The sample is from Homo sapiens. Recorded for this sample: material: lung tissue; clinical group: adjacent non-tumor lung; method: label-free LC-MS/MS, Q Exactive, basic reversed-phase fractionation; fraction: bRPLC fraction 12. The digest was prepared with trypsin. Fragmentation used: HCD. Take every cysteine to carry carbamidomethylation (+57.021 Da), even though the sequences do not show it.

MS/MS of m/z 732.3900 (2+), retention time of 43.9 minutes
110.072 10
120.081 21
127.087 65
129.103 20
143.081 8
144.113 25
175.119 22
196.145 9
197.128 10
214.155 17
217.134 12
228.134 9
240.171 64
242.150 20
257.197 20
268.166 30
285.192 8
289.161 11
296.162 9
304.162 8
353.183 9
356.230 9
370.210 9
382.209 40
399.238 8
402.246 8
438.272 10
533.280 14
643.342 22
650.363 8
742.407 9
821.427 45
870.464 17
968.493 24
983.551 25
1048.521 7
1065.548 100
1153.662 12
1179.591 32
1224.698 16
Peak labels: {"120.08": "imm F", "144.11": "a1+", "175.12": "y1+", "228.13": "internal-LN", "257.20": "a2+", "268.17": "b2-NH3+", "285.19": "b2+", "289.16": "y2+", "382.21": "b3-NH3+", "399.24": "b3+", "402.25": "y3+", "533.28": "y9++", "650.36": "y5+", "821.43": "y7+", "968.49": "y8+", "1048.52": "y9-NH3+", "1065.55": "y9+", "1179.59": "y10+"}
Peptide: [Carbamyl]-KLNPFGNTFLNR
Estimated probability: 99%
Modifications: carbamylation on the N-terminus | Chemical formula: C66H102N20O18 | Calculated monoisotopic mass: 1462.7681 Da | Precursor mass error: -1.8 ppm | Matched intensity: 52% | From protein: EH domain-containing protein 2 (EHD2, Q9NZN4) | Protein's organism: Homo sapiens | Order not shown by the fragments: K1-L2, G6-N7, T8-F9